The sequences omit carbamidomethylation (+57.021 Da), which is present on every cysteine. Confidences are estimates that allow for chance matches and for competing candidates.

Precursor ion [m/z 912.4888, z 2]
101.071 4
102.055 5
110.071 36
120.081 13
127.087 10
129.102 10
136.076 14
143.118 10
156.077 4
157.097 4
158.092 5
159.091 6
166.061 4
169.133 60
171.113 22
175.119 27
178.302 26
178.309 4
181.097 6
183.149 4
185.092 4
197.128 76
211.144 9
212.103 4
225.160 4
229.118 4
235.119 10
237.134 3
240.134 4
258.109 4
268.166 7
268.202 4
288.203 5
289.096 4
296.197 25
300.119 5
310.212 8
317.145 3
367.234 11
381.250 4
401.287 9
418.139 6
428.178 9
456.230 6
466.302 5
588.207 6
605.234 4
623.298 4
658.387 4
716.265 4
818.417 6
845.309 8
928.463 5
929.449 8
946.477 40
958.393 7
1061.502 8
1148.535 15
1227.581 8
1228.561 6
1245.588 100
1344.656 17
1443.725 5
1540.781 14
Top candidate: VALPVVPSDQCQELLR
ID confidence: high
Elemental formula: C79H134N22O25S
Calculated mass: 1822.9611 Da
Precursor error: +1.1 ppm
Cleavages seen: 13 of 15
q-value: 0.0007
Source protein: Peptidase S1 domain-containing protein (O3P69_016457, A0AAW0TGC7)
Location: 651-666
Marked peaks: 101.071: Q immonium | 102.055: E immonium | 143.118: a2 | 157.097: int. PS-28 | 158.092: y1-17 | 169.133: int. PV-28 | 171.113: b2 | 175.119: y1 | 183.149: int. LP-28 | 185.092: int. PS | 197.128: int. PV | 211.144: int. LP | 258.109: int. QE | 288.203: y2 | 289.096: int. QC | 296.197: int. PVV | 300.119: int. PSD | 310.212: int. LPV | 381.250: b4 | 401.287: y3 | 418.139: int. CQE | 428.178: int. PSDQ | 588.207: int. PSDQC | 623.298: y10^2 | 658.387: y5 | 716.265: int. PSDQCQ | 818.417: y6 | 928.463: y7-18 | 929.449: y7-17 | 946.477: y7 | 1061.502: y8 | 1148.535: y9 | 1227.581: y10-18 | 1228.561: y10-17 | 1245.588: y10 | 1344.656: y11 | 1443.725: y12 | 1540.781: y13

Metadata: Sample: Scylla paramamosain. The digestion used trypsin. Which instrument and fragmentation? Orbitrap Fusion Lumos and HCD.